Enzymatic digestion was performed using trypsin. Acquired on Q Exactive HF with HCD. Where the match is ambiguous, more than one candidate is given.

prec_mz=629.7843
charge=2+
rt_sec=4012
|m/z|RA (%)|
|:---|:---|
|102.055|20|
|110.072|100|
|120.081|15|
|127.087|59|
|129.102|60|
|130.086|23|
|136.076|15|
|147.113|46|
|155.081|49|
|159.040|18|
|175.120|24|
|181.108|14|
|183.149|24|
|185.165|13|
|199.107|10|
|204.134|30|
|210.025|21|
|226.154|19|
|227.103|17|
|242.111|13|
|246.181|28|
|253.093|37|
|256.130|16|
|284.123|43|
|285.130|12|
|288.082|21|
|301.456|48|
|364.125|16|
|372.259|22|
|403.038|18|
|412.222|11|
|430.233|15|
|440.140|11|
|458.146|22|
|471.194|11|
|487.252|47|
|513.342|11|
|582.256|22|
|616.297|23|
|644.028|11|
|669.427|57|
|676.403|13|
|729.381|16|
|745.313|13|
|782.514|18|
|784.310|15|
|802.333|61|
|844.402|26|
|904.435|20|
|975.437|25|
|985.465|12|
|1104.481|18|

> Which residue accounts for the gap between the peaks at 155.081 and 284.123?
That is a gap of 129.042, so it matches glutamate (E) (residue mass 129.043).

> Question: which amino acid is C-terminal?
Lysine, i.e. K.

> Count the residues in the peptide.
Residue count: 12.

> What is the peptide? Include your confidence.
GPEMDIEGPEGK
Reliability: firm, 99%
Competing matches: none

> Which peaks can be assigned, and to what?
102.055 is imm(E), 127.087 is a2, 129.102 is y1-H2O, 130.086 is y1-NH3, 147.113 is y1, 155.081 is b2, 204.134 is y2, 256.130 is a3, 284.123 is b3, 412.222 is y4-H2O, 430.233 is y4, 487.252 is y5, 616.297 is y6, 729.381 is y7, 844.402 is y8, 975.437 is y9, 1104.481 is y10